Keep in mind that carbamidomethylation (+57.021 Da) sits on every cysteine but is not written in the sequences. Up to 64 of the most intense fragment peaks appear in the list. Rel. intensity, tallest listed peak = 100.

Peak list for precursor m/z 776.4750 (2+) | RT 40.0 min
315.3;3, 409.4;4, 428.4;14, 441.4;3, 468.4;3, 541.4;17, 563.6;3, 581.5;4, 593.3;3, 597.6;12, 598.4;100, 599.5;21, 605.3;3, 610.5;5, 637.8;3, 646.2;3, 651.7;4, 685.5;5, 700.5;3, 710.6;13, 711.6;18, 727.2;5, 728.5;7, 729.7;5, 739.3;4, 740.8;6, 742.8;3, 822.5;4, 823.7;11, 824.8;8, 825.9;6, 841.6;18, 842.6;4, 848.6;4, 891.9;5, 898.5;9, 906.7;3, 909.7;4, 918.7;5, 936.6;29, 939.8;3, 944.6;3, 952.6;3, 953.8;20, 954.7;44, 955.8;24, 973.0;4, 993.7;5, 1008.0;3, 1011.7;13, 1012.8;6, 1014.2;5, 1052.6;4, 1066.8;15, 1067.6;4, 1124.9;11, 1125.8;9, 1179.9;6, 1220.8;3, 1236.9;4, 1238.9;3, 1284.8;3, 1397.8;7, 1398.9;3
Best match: ATSLLLEILGLLCK(+8)
Reliability: firm, 99%
Explained intensity: 72%
Bond coverage: 10 of 13
Stretches of unproven order: A1-L4
Labelled peaks:
315.3;3 y2, 409.4;4 none, 428.4;14 y3, 441.4;3 none, 468.4;3 b5-H2O, 541.4;17 y4, 563.6;3 none, 581.5;4 none, 593.3;3 none, 597.6;12 none, 598.4;100 y5, 599.5;21 b6, 605.3;3 none, 610.5;5 none, 637.8;3 none, 646.2;3 none, 651.7;4 none, 685.5;5 none, 700.5;3 none, 710.6;13 b7-H2O, 711.6;18 y6, 727.2;5 none, 728.5;7 b7, 729.7;5 none, 739.3;4 none, 740.8;6 none, 742.8;3 none, 822.5;4 none, 823.7;11 b8-H2O, 824.8;8 none, 825.9;6 none, 841.6;18 b8, 842.6;4 b8 M+1, 848.6;4 none, 891.9;5 none, 898.5;9 none, 906.7;3 none, 909.7;4 none, 918.7;5 none, 936.6;29 b9-H2O or y8-NH3, 939.8;3 none, 944.6;3 none, 952.6;3 none, 953.8;20 y8, 954.7;44 b9, 955.8;24 b9 M+1, 973.0;4 none, 993.7;5 b10-H2O, 1008.0;3 none, 1011.7;13 b10, 1012.8;6 b10 M+1, 1014.2;5 none, 1052.6;4 none, 1066.8;15 y9, 1067.6;4 y9 M+1, 1124.9;11 b11, 1125.8;9 b11 M+1, 1179.9;6 y10, 1220.8;3 none, 1236.9;4 none, 1238.9;3 none, 1284.8;3 none, 1397.8;7 b13, 1398.9;3 b13 M+1

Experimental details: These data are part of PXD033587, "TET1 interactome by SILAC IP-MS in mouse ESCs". Origin (species): Mus musculus. The study asks whether TET1 has catalytic activity-independent functions at bivalent genes in mouse embryonic stem cells by mapping its protein interactome. FLAG-tagged TET1 immunoprecipitates were compared with empty-vector immunoprecipitates by SILAC, in two label-swapped biological replicates. The proteins had been digested by trypsin. The spectra come from LTQ Orbitrap Velos, and fragmentation was by CID. Fragment m/z values are accurate only to about 0.5.